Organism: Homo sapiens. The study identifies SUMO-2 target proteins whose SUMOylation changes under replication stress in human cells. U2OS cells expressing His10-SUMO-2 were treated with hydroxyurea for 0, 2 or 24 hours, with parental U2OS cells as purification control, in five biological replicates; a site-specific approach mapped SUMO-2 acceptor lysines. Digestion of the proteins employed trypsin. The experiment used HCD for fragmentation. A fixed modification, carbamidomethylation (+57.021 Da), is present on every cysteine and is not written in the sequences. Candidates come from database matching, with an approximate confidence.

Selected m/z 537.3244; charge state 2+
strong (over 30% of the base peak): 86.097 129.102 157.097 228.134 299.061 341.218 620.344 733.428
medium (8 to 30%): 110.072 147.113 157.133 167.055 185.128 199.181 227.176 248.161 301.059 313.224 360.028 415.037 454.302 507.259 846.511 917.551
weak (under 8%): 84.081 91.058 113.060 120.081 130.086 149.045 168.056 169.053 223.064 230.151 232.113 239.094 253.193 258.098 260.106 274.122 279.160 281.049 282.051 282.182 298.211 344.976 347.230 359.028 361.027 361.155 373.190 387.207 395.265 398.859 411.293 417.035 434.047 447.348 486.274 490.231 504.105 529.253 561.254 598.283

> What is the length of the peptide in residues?
Number of residues: 9.

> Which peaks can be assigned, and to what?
{"y1+ +K": 147.113, "y2+ +T": 248.161, "y3+ +V": 347.230, "y4+ +C": 507.259, "y5+ +L": 620.344, "y6+ +I": 733.428, "y7+ +L": 846.511, "y8+ +A": 917.551, "b1+ +(carb)-L": 157.097, "b2+ +A": 228.134, "b3+ +L": 341.218, "b4+ +I": 454.302, "y1-NH3+": 130.086, "y2-H2O+": 230.151, "y4-NH3+": 490.231, "a1+": 129.102, "a3+": 313.224, "internal AL-CO": 157.133, "internal AL": 185.128, "internal LI-CO": 199.181, "internal LI": 227.176, "internal CV-CO": 232.113, "internal CV": 260.106, "internal LC": 274.122, "internal ALI": 298.211, "internal CVT": 361.155, "internal LCV": 373.190, "internal ILC": 387.207, "internal ALIL": 411.293, "internal ILCV": 486.274, "imm. K-NH3": 84.081, "imm. L/I": 86.097}

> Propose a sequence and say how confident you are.
(carb)-LALILCVTK - very high